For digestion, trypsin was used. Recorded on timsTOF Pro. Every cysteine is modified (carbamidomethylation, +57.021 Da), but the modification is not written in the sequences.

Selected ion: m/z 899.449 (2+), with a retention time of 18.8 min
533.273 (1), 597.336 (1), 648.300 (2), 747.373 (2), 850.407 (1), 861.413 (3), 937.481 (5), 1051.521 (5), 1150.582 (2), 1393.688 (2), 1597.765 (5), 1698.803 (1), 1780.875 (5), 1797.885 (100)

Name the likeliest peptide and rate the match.
1. VTGFQDVNPQDEHALK | firm

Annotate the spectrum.
parent: 1797.885
y8: 937.481
y9: 1051.521
y14: 1597.765
b8: 861.413
b7: 747.373
y12: 1393.688
y10: 1150.582
b6: 648.300
y15: 1698.803
y5: 597.336
b5: 533.273

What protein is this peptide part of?
Peptidase C1A papain C-terminal domain-containing protein (L917_10703, W2KZW9), residues 223 to 238; the same sequence is also encoded elsewhere (other genes: 4).